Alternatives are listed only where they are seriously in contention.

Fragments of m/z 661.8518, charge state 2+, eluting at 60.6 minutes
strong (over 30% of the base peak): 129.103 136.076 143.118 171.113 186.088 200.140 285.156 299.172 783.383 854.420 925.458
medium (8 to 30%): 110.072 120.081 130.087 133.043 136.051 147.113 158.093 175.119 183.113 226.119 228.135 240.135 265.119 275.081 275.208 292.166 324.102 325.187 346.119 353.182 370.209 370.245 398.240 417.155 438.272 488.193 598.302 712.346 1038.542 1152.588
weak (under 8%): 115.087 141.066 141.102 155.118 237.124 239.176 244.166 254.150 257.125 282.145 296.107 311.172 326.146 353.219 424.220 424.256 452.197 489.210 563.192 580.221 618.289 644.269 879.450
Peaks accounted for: 925.458 is y8, 285.156 is b3, 854.420 is y7, 171.113 is b2, 129.103 is y1-H2O, 200.140 is internal NL-CO, 143.118 is a2, 783.383 is y6, 299.172 is internal ANL, 186.088 is internal AN, 136.076 is imm(Y), 228.135 is internal NL, 147.113 is y1, 712.346 is y5, 370.245 is a4, 1038.542 is y9, 370.209 is internal ANLA, 292.166 is internal YK, 598.302 is y4, 275.208 is y2, 438.272 is y3, 130.087 is y1-NH3, 1152.588 is y10, 324.102 is internal C[Carbamidomethyl]Y, 398.240 is b4, 133.043 is imm(C(cam)), 346.119 is internal ANC[Carbamidomethyl], 275.081 is internal NC[Carbamidomethyl], 417.155 is internal AANC[Carbamidomethyl], 158.093 is internal AN-CO, 452.197 is internal C[Carbamidomethyl]YK, 296.107 is internal C[Carbamidomethyl]Y-CO, 257.125 is internal AAN
Suggested sequence: VANLAAANC[Carbamidomethyl]YKK
Reliability: 0.99
Not ruled out: none in contention
Modifications: carbamidomethylation on C9; Error: +5.9 ppm; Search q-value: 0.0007; Source protein: Adenosine kinase (Adk, P55264); Protein's organism: Mus musculus; Cleavage: one end was not made by the enzyme; Residues the ladder does not order: V1-A2

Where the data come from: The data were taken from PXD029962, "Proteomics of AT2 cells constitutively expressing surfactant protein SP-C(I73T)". Sample organism: Mus musculus. Experimental condition: strain: C57BL/6J; material: isolated lung alveolar type 2 cells; genotype: Sftpc I73T knock-in with Emc3 deletion in AT2 cells (I73T/CreERT;Emc3 flox/flox). Peptides were produced with trypsin as the protease. The fragmentation method was HCD, and the measurements were made on Q Exactive HF.